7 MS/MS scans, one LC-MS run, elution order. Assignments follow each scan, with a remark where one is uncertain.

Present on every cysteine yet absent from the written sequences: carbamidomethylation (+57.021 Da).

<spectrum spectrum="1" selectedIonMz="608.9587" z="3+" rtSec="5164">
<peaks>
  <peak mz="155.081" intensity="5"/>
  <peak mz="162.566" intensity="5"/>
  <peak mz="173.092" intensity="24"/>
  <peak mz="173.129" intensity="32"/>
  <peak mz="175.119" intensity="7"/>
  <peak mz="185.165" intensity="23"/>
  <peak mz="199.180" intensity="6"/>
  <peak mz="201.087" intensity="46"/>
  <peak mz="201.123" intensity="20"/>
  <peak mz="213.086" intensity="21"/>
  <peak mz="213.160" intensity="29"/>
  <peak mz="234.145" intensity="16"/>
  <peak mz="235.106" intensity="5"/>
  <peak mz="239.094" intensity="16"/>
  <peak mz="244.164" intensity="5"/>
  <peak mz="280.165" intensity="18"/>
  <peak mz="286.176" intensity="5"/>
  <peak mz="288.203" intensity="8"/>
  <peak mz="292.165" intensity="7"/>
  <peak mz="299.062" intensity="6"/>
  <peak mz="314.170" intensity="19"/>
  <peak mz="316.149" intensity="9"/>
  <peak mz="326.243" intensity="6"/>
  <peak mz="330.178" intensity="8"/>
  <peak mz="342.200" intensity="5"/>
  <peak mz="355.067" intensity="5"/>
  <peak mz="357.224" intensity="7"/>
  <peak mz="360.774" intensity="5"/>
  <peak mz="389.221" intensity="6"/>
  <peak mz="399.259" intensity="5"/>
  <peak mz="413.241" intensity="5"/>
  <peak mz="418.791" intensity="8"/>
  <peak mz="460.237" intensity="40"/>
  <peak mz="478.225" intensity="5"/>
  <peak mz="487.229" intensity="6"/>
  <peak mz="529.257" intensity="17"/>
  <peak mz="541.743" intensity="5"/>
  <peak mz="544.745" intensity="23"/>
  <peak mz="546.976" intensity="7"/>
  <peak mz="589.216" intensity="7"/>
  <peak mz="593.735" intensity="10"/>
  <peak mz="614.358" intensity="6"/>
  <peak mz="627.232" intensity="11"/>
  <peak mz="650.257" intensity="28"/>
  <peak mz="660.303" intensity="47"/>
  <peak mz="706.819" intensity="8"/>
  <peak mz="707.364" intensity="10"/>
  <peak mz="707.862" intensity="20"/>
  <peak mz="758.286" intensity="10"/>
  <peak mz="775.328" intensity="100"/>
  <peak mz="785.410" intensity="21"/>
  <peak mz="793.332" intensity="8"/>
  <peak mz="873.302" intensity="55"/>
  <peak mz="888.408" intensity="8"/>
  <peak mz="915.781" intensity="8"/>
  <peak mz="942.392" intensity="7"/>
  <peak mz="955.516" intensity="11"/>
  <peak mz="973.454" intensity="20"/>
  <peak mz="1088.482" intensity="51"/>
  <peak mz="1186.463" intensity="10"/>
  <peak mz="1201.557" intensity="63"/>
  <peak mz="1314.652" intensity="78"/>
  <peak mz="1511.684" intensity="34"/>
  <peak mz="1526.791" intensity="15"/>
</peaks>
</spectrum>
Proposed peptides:
1. AEIVLIDEDDEKS[+79.9663]LR | near certain, 99%
Chemical formula: C74H126N19O32P | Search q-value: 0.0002
Marked peaks: 175.119 -> y1 | 288.203 -> y2 | 942.392 -> y7 | 1186.463 -> y9 | 593.735 -> y9 2+ | 706.819 -> y11 2+ | 1511.684 -> y12 | 201.087 -> b2 | 314.170 -> b3 | 413.241 -> b4 | 357.224 -> y3-H3PO4 | 614.358 -> y5-H3PO4 | 973.454 -> y8-H3PO4 | 487.229 -> y8-H3PO4 2+ | 1088.482 -> y9-H3PO4 | 544.745 -> y9-H3PO4 2+ | 1314.652 -> y11-H3PO4 | 707.364 -> y12-H3PO4 2+ | 1526.791 -> y13-H3PO4 | 173.092 -> a2 | 286.176 -> a3 | 185.165 -> internal IV-CO | 213.160 -> internal IV | 326.243 -> internal IVL | 342.200 -> internal EIV

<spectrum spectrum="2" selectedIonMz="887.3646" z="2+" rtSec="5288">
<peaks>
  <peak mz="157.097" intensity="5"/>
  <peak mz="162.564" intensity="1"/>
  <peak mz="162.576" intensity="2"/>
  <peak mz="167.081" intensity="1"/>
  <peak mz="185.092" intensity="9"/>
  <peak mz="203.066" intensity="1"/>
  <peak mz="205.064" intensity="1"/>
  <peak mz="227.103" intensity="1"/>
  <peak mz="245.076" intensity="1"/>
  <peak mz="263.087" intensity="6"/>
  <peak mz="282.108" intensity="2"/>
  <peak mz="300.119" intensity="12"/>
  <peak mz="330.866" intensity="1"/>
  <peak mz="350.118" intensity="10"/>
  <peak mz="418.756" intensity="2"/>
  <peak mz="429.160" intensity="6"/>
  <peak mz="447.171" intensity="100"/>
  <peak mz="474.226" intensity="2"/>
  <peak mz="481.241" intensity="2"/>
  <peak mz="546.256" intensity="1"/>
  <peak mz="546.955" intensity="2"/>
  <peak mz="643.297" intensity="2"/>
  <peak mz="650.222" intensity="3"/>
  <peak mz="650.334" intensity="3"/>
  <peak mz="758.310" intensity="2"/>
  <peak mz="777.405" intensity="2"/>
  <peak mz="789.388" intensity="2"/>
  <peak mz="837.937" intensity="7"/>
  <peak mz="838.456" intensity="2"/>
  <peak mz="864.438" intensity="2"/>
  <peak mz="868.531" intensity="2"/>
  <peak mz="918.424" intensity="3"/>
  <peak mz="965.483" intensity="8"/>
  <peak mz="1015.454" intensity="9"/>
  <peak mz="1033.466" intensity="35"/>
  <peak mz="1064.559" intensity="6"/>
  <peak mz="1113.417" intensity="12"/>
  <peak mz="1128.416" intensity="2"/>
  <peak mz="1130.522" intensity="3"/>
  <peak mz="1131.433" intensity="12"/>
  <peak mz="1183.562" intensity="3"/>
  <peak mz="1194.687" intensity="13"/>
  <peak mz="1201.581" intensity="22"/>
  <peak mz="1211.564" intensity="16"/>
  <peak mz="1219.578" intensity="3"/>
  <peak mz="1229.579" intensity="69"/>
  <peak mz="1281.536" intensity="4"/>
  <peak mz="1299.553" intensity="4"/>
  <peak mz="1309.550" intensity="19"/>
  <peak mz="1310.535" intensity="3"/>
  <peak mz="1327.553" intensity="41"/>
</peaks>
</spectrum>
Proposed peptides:
1. ESTRVS[+79.9663]FEDPVPSDE | very likely, 85%
2. ES[+79.9663]TRVSFEDPVPSDE | long shot, 5%
3. EST[+79.9663]RVSFEDPVPSDE | long shot, 5%
Too few site-determining ions to place the modification firmly.
Chemical formula: C71H109N18O33P | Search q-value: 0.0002
Marked peaks for the first candidate: 263.087 -> y2 | 350.118 -> y3 | 447.171 -> y4 | 643.297 -> y6 | 758.310 -> y7 | 474.226 -> b4 | 1131.433 -> b9 | 1327.553 -> b11 | 245.076 -> y2-H2O | 429.160 -> y4-H2O | 300.119 -> b3-H2O | 789.388 -> b7-H3PO4 | 918.424 -> b8-H3PO4 | 1113.417 -> b9-H2O | 1229.579 -> b11-H3PO4 | 1309.550 -> b11-H2O | 1310.535 -> b11-NH3 | 1299.553 -> a11 | 157.097 -> internal PS-CO | 167.081 -> internal PS-H2O | 185.092 -> internal PS | 203.066 -> internal SD

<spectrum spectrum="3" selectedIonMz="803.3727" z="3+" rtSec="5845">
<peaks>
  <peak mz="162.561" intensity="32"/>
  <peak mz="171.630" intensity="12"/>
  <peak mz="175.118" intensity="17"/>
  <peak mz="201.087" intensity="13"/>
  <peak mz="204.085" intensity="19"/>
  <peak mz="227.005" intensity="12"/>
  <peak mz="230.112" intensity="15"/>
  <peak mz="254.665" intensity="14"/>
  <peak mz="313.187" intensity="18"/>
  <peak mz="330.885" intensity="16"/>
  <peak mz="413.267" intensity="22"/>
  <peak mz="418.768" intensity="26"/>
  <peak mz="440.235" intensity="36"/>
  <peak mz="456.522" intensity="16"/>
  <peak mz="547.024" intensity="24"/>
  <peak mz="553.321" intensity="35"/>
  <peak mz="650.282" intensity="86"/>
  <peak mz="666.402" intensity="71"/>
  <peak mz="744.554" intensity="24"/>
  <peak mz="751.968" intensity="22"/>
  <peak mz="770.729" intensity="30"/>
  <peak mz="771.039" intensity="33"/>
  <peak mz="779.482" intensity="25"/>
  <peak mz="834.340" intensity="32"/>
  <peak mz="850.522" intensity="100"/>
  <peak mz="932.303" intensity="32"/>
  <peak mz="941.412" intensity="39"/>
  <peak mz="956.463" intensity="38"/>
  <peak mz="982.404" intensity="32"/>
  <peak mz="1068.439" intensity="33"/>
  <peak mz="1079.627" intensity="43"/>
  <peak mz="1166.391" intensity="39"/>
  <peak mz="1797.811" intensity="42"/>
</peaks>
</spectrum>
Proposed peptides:
1. RFSSGS[+79.9663]DDYAYTQALLLHQR | long shot, 35%
2. RFSS[+79.9663]GSDDYAYTQALLLHQR | long shot, 30%
3. RFS[+79.9663]SGSDDYAYTQALLLHQR | long shot, 25%
Too few site-determining ions to place the modification firmly.
Marked peaks for the first candidate: 175.118 -> y1 | 440.235 -> y3 | 553.321 -> y4 | 666.402 -> y5 | 779.482 -> y6 | 850.522 -> y7 | 1079.627 -> y9 | 932.303 -> b8 | 834.340 -> b8-H3PO4 | 1068.439 -> b10-H3PO4 | 230.112 -> internal TQ | 313.187 -> internal QAL

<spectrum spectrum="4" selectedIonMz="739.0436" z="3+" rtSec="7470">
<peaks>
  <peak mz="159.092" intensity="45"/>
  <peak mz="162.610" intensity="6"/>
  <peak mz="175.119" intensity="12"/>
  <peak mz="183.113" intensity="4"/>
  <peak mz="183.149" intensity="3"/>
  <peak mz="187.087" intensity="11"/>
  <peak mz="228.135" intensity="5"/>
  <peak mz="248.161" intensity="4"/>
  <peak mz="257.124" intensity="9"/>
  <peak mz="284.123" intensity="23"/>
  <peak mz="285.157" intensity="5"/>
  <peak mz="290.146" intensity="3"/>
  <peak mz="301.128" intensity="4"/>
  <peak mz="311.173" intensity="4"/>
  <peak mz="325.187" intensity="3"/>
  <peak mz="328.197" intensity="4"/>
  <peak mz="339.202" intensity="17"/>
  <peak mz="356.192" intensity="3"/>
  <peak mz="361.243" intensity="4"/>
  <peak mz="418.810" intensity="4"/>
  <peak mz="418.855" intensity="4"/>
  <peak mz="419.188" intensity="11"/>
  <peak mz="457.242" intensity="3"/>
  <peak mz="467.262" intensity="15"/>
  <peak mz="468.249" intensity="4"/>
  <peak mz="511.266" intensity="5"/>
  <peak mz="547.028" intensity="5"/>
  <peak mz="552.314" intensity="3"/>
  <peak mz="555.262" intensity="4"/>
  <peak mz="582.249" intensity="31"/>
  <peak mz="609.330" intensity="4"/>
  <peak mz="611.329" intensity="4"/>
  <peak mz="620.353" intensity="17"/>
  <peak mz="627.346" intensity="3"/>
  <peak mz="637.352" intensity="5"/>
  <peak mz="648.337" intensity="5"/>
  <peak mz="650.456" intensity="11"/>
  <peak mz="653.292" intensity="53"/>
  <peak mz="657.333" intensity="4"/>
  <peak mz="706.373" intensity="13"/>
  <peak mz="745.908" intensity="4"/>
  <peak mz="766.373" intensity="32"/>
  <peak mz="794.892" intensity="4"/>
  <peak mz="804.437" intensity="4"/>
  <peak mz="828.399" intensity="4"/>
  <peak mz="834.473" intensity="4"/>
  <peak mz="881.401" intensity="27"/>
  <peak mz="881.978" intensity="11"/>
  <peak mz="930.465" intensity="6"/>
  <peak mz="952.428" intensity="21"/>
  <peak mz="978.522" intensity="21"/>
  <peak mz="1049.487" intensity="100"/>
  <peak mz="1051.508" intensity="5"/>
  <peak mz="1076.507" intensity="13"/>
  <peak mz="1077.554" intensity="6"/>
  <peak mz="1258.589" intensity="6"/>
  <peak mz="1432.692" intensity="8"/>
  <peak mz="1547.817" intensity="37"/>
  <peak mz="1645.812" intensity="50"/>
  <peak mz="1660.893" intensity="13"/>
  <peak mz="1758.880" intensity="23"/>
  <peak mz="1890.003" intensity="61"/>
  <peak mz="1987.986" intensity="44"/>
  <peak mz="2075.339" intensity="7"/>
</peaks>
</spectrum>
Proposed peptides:
1. GAVGATLGGVAWVGSKS[+79.9663]FELTK | very likely, 95%
Chemical formula: C97H156N25O32P
Marked peaks: 248.161 -> y2 | 361.243 -> y3 | 637.352 -> y5 | 1076.507 -> y9 | 1432.692 -> y12 | 766.373 -> y13 2+ | 794.892 -> y14 2+ | 1645.812 -> y15 | 1758.880 -> y16 | 930.465 -> y17 2+ | 1987.986 -> y19 | 228.135 -> b3 | 285.157 -> b4 | 356.192 -> b5 | 457.242 -> b6 | 627.346 -> b8 | 834.473 -> y7-H3PO4 | 978.522 -> y9-H3PO4 | 745.908 -> y14-H3PO4 2+ | 1547.817 -> y15-H3PO4 | 1660.893 -> y16-H3PO4 | 1890.003 -> y19-H3PO4 | 552.314 -> b7-H2O | 609.330 -> b8-H2O | 328.197 -> a5 | 706.373 -> precursor-H3PO4 3+ | 159.092 -> imm. W

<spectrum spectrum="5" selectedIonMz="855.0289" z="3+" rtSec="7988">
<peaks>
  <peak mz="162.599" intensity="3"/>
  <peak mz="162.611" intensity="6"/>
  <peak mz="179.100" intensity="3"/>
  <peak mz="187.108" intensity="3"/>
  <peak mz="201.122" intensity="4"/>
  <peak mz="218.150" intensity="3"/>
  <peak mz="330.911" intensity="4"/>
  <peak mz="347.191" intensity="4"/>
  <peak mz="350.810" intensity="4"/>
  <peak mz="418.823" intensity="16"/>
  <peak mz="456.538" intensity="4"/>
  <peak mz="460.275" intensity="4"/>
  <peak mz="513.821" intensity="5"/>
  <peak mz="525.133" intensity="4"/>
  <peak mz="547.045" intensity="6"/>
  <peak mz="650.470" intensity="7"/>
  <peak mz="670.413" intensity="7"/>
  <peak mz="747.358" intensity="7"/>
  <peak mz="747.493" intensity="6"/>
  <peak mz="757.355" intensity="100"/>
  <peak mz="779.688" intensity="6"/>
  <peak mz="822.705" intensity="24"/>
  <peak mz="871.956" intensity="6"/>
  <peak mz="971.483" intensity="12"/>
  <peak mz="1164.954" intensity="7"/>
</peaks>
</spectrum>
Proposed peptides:
1. AGNS[+79.9663]DS[+79.9663]EDEETLEKVEPILEAK | likely, 80%
2. AGNS[+79.9663]DSEDEET[+79.9663]LEKVEPILEAK | long shot, 5%
3. other | long shot, 15%
Too few site-determining ions to place the modification firmly.
Marked peaks for the first candidate: 218.150 -> y2 | 347.191 -> y3 | 460.275 -> y4 | 670.413 -> y6 | 871.956 -> y15 2+ | 525.133 -> b5 | 201.122 -> y2-NH3 | 1164.954 -> b20-NH3 2+

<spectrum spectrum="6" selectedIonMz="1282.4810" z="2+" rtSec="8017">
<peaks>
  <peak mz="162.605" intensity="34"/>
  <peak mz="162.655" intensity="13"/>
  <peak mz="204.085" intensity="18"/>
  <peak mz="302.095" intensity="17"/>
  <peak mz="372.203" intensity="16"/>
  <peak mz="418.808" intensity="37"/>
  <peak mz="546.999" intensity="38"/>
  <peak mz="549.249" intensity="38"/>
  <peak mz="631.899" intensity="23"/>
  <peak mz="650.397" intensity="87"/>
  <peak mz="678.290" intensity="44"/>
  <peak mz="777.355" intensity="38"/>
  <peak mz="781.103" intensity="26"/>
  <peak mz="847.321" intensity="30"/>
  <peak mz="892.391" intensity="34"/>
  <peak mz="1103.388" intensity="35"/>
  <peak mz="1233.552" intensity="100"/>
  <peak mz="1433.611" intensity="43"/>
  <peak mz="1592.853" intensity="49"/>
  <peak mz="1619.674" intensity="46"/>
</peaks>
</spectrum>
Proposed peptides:
1. TEDGEWEWS[+79.9663]DDELDVESEEGK | very likely, 90%
Chemical formula: C104H147N24O50P | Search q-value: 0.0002
Marked peaks: 549.249 -> y5 | 678.290 -> y6 | 777.355 -> y7 | 892.391 -> y8 | 847.321 -> b7 | 1433.611 -> y13-H3PO4 | 1619.674 -> y14-H3PO4 | 302.095 -> internal EDG

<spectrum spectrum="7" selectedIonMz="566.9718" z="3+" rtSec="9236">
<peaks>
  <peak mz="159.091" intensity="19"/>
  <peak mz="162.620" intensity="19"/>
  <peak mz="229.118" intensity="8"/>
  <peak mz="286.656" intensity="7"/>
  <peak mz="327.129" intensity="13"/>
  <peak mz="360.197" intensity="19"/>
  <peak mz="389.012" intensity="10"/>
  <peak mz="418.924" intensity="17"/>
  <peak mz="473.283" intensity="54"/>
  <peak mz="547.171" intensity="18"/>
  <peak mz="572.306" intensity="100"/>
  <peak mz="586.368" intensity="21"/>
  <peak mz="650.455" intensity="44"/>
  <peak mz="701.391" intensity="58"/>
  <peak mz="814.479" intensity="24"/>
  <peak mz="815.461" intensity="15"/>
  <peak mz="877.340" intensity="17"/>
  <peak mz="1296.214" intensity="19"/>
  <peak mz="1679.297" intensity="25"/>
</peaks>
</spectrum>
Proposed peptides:
1. GLGTDEQAIIDILANR | very likely, 90%
Chemical formula: C72H123N21O26 | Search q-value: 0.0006
Marked peaks: 360.197 -> y3 | 473.283 -> y4 | 586.368 -> y5 | 701.391 -> y6 | 814.479 -> y7

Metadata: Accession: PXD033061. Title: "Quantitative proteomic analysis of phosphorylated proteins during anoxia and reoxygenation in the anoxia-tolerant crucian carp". The sample was taken from Carassius carassius. Sample details: material: brain; extract: phosphopeptides (TiO2 enrichment). The protease here was trypsin. Note that the instrument was Q Exactive.